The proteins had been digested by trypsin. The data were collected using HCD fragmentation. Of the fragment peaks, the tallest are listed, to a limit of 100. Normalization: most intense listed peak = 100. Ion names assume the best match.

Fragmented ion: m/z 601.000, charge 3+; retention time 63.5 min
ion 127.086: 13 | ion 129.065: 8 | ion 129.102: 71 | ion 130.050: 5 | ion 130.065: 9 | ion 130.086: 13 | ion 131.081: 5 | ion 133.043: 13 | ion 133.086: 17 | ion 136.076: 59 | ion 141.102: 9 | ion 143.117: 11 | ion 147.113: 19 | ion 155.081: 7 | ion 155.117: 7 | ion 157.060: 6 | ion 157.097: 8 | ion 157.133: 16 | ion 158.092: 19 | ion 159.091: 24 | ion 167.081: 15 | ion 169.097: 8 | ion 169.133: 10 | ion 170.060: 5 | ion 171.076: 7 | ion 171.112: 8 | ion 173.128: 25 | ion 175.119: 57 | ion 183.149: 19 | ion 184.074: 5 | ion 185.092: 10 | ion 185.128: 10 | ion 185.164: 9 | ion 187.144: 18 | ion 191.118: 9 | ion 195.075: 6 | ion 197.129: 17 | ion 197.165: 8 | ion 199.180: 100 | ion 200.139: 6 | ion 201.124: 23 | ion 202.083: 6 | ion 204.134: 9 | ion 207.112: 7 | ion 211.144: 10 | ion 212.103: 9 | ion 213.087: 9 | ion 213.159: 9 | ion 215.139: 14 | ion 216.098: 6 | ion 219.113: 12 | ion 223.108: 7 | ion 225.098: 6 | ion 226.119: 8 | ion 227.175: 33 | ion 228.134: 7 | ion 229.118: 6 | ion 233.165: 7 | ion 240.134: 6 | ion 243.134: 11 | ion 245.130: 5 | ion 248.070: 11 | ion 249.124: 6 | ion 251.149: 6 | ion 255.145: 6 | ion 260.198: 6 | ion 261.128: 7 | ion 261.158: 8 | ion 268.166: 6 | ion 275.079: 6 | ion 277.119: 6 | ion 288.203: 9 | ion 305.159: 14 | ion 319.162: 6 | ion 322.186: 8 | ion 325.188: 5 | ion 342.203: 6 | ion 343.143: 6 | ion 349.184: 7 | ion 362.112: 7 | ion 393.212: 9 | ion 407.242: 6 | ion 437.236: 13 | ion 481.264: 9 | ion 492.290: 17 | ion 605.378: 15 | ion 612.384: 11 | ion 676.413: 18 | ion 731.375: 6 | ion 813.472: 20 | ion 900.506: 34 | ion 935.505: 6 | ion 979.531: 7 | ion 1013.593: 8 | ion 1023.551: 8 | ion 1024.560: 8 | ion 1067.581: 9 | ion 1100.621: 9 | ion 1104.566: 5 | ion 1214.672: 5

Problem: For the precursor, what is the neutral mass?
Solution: Take the m/z, subtract 1.00728, multiply what remains by 3, and you get 1799.978 Da.

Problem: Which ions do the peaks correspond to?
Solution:
immonium C(cam) 133.043
y1-NH3 158.092
y1 175.119
a2 199.180
b2 227.175
y2-NH3 305.159
y2 322.186
internal SC[Carbamidomethyl]N 362.112
y7^2+ 407.242
y4 492.290
y5 605.378
y6 676.413
y13^2+ 731.375
y7 813.472
y8 900.506
y9 1013.593
y10 1100.621
y11 1214.672

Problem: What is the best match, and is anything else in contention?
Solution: LIISC[Carbamidomethyl]NSLSHALGIFR
Chance of being right: 0.99

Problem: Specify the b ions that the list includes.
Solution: b2.

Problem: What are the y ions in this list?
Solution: y1, y2, y4, y5, y6, y7, y8, y9, y10, y11 and y13.

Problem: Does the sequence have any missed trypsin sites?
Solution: None were missed.

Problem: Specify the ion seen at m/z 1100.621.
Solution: What appears at m/z 1100.621 is y10, namely the last 10 residues (SLSHALGIFR), charge 1+.